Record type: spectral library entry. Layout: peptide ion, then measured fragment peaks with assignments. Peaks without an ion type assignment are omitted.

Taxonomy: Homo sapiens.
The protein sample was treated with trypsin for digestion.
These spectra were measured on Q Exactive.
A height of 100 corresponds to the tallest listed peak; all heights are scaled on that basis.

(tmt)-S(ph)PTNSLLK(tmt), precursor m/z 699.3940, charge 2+
230.170: 100 (tag ion)
313.150: 3 (PTN internal)
369.173: 7 (a1)
376.275: 48 (y1)
397.168: 25 (b1)
400.181: 3 (PTNS internal)
489.358: 30 (y2)
602.443: 12 (y3)
650.403: 27 (precursor-H3PO4^2)
689.472: 12 (y4)
690.392: 4 (precursor-H2O^2)
803.515: 14 (y5)
811.450: 6 (b6-H3PO4)
904.564: 8 (y6)
924.533: 3 (b7-H3PO4)
983.607: 5 (y7-H2O)
1001.615: 31 (y7)
Match confidence: 99%

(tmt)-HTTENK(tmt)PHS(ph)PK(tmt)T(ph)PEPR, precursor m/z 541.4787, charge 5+
110.071: 22 (H immonium)
175.119: 23 (y1)
184.118: 8 (b1^2)
225.636: 6 (b2-H2O^2)
230.170: 100 (tag ion)
255.145: 15 (y2-NH3)
272.171: 83 (y2)
276.160: 13 (b3-H2O^2)
339.234: 8 (a1)
367.228: 16 (b1)
390.560: 16 (b6^3)
468.277: 6 (b2)
498.266: 25 (y4)
518.310: 21 (y7-H3PO4^2)
585.337: 43 (b6^2)
670.375: 6 (a4)
698.366: 8 (b4)
812.410: 5 (b5)
Match confidence: 98%